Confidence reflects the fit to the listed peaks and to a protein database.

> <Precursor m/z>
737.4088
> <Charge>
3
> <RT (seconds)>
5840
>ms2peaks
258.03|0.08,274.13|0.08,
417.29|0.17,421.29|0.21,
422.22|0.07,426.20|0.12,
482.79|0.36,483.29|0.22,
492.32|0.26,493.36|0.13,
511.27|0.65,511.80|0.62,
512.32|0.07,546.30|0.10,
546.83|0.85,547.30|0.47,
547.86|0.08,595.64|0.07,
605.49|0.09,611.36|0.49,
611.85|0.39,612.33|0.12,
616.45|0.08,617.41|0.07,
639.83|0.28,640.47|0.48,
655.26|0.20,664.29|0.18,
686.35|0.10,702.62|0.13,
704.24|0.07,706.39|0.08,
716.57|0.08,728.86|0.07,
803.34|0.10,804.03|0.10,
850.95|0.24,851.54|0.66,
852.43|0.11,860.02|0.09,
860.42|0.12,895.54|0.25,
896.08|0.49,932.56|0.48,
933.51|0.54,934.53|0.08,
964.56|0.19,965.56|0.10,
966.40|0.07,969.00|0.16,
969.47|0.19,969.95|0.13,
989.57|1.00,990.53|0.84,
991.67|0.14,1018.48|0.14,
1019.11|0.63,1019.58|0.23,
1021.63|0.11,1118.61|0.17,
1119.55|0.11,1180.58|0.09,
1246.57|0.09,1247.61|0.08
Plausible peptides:
1) [TMTpro]-AAVASFLGAEGPETIAFVR: 99%
Modifications: a TMTpro tag on the N-terminus
Formula: C95[13C]7H161N23[15N]2O29
Cleavages seen: 13 of 18
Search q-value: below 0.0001
From protein: cysteine desulfurase (KY5_2745, A0A291Q8G7)
Explained peaks: {"y2": 274.13, "y3": 421.29, "y4": 492.32, "y5": 605.49, "y6": 706.39, "y8": 932.56, "y9": 989.57, "y10": 1118.61, "y11^2": 595.64, "y12": 1246.57, "b3": 546.30, "b6": 851.54, "b7": 964.56, "b7^2": 482.79, "b8": 1021.63, "b9^2": 546.83, "b10^2": 611.36, "b11^2": 639.83, "b14^2": 803.34, "b15^2": 860.02, "b16^2": 895.54, "b17^2": 969.00, "b18^2": 1018.48, "b5-18": 686.35, "b15-18^2": 850.95, "y3 isotope": 422.22, "b6 isotope": 852.43, "b7 isotope": 965.56, "y10 isotope": 1119.55, "y12 isotope": 1247.61}

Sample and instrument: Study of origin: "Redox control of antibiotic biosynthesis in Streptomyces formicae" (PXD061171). Sample: Streptomyces formicae. Recorded for this sample: material: whole-cell biomass; medium: SFM agar; time: 5 days growth. Protein digestion was performed with trypsin. Spectra were recorded on Orbitrap Eclipse using CID fragmentation. Low-resolution MS/MS; allow 0.5 m/z on fragment masses.